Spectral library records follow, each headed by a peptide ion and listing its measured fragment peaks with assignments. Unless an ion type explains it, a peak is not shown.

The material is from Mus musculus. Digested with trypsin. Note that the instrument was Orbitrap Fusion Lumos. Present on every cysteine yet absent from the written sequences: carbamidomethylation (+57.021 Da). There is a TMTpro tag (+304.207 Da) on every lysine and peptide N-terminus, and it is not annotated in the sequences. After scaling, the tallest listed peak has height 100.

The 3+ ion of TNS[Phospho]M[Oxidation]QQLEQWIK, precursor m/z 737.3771
159.09 14 Imm-W
240.10 6 internal-EQ-18
243.13 6 internal-LE
257.12 4 internal-QQ
258.11 3 internal-EQ
305.21 12 whole tag
371.19 3 internal-QLE
406.26 7 b1
451.32 100 y1
520.30 14 b2
564.40 57 y2
589.33 5 b3-98
750.48 22 y3
861.51 7 y4-17
864.42 37 b5-98
962.39 6 b5
992.47 3 b6-98
1007.58 5 y5
1090.45 18 b6
1105.56 6 b7-98
1203.54 5 b7
1234.60 4 b8-98
Confidence: very high

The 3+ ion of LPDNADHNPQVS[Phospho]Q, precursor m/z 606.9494
110.07 29 Imm-H
216.10 27 y2-98
305.21 44 whole tag
315.17 33 y3-98
327.13 9 internal-PDN
390.30 17 a1
418.30 80 b1
540.28 17 y5-98
582.78 12 b8-17^2
630.38 37 b3
744.42 12 b4
798.44 16 b5-17
930.48 61 b6
1039.55 23 a7
1067.54 55 b7
1153.59 18 a8
1181.59 100 b8
1278.64 19 b9
1406.70 14 b10
Confidence: very high

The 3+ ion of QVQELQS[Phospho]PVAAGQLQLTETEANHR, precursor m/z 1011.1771
110.07 19 Imm-H
169.13 19 internal-PV-28
175.12 28 y1
186.09 12 internal-GQ
197.13 12 internal-PV
203.10 10 internal-TE-28
213.09 10 internal-TE-18
231.10 22 internal-TE
242.15 9 internal-LQ
257.12 11 internal-AGQ
268.16 8 internal-PVA
305.21 25 whole tag
312.18 11 y2
360.14 11 internal-ETE
426.22 8 y3
433.27 34 b1
497.26 21 y4
532.34 31 b2
660.40 29 b3
727.35 29 y6
789.44 100 b4
856.39 20 y7
874.53 9 a5
902.52 70 b5
957.44 39 y8
1030.58 38 b6
1070.52 35 y9
1099.60 50 b7-98
1181.55 14 y10-17
1198.58 37 y10
1311.66 18 y11
1496.74 29 y13
1567.78 25 y14
1638.82 22 y15
Confidence: very high

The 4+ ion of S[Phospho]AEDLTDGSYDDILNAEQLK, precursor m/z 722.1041
136.08 16 Imm-Y
217.08 4 internal-TD
228.13 7 internal-LN
299.17 4 internal-LNA
305.21 17 whole tag
344.14 5 internal-DDI
394.12 10 internal-YDD
445.27 19 b2-98
451.32 100 y1
564.40 45 y2
574.31 18 b3-98
672.29 10 b3
674.45 10 y3-18
675.44 13 y3-17
689.34 66 b4-98
692.46 20 y3
787.32 50 b4
802.43 20 b5-98
803.49 4 y4-18
821.50 14 y4
885.46 11 y13^2
892.54 12 y5
900.40 19 b5
903.47 12 b6-98
983.44 8 b6-18
1001.45 11 b6
1006.58 11 y6
1018.50 9 b7-98
1119.67 6 y7
1242.52 5 b9-18
1635.63 9 b12-18
Confidence: very high